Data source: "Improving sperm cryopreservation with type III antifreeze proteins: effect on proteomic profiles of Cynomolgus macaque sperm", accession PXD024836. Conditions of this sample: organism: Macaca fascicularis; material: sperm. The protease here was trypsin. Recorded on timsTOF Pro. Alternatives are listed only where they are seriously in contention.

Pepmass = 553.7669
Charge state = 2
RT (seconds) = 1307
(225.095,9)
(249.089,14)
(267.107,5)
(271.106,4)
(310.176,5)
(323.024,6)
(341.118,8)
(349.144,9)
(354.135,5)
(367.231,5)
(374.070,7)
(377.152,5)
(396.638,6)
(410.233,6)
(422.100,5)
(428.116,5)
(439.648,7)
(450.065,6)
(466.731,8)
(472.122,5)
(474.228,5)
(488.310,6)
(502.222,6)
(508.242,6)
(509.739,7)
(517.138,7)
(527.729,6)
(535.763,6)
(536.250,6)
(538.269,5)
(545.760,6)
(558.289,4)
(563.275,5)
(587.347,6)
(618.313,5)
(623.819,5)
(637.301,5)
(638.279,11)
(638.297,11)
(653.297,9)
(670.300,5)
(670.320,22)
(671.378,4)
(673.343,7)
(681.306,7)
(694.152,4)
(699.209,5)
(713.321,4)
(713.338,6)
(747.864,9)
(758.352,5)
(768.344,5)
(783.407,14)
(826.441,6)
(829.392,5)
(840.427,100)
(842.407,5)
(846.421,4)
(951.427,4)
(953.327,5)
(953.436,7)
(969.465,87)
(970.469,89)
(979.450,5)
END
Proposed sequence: HEGINSFFR 0.99
Molecular formula: C50H71N15O14; Calculated mass: 1105.5305 Da; Peptide ends: one end was not made by the enzyme; Residues the ladder does not order: N5-S6, F7-R9
Peaks accounted for:
  670.320 y5+
  783.407 y6+
  840.427 y7+
  969.465 y8+
  267.107 b2+
  638.297 b6+
  538.269 y4-H2O+
  653.297 y5-NH3+
  768.344 b7-NH3+
  349.144 NSF internal
  970.469 y8+ isotope